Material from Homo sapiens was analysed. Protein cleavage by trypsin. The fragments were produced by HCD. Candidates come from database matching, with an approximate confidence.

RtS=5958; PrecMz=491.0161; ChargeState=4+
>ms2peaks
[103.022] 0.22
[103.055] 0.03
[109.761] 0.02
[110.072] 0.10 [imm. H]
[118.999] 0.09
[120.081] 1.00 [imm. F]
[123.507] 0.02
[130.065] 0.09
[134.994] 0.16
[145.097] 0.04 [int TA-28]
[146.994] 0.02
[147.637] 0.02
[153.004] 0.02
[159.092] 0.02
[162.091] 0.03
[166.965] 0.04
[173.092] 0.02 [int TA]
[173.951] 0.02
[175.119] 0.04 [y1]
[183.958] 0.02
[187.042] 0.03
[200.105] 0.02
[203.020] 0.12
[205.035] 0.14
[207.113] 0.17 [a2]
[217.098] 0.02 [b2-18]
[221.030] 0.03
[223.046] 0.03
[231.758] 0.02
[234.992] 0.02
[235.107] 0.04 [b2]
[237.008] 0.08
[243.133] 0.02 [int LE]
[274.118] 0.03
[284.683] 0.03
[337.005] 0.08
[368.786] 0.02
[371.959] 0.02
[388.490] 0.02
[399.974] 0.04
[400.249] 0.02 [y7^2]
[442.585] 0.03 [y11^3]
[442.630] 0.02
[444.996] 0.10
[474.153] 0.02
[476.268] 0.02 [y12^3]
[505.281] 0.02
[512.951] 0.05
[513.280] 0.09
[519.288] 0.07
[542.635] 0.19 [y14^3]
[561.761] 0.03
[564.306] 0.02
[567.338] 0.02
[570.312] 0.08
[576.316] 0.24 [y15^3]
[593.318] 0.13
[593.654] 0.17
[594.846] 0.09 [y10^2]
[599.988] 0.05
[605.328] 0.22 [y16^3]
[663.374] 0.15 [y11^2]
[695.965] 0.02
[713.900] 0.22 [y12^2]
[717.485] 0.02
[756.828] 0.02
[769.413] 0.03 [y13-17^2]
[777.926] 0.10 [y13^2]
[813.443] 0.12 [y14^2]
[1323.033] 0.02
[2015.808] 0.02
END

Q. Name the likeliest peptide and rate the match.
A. FSTAQTHFLEQLGGLRR 99%

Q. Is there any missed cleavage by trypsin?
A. Cleavage was missed after R16, for a total of 1.